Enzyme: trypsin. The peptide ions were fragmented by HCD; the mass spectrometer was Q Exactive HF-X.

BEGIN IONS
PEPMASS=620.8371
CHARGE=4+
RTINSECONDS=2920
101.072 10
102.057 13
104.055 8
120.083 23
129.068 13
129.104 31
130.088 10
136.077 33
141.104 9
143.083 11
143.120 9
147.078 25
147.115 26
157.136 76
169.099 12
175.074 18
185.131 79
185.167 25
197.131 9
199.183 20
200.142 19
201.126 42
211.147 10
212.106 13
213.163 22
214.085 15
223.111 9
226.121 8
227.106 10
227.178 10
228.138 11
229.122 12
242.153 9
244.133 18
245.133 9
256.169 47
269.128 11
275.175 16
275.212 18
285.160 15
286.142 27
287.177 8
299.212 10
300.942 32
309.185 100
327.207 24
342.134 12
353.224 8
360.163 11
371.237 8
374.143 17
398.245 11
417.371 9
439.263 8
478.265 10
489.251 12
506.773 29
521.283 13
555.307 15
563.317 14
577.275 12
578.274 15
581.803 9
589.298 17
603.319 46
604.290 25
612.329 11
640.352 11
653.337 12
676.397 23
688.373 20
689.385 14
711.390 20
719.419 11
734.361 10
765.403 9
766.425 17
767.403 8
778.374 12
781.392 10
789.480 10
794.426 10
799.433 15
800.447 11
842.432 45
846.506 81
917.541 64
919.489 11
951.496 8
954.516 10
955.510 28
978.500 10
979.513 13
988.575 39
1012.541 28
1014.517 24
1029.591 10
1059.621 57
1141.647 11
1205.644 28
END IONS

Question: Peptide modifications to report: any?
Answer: Yes: oxidation on M15.

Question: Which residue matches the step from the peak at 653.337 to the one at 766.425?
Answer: The residue matching the gap of 113.088 is leucine or isoleucine (L/I), residue mass 113.084.

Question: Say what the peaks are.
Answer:
147.115 → y1 +K
275.212 → y2 +K
521.283 → y4 +MD
719.419 → y6 +VV
1205.644 → y10
603.319 → y10^2+
478.265 → y12^3+ +NL
765.403 → y13^2+ +P
185.131 → b2 +IA
653.337 → b6
766.425 → b7 +I
951.496 → b9 +QG
581.803 → b11^2+ +PN
129.104 → y1-18
130.088 → y1-17
1141.647 → y10-64
157.136 → a2
101.072 → immonium Q
102.057 → immonium E
104.055 → immonium M

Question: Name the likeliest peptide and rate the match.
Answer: IATTHEIQGPNLPEM[Oxidation]LVVMDKK, 0.99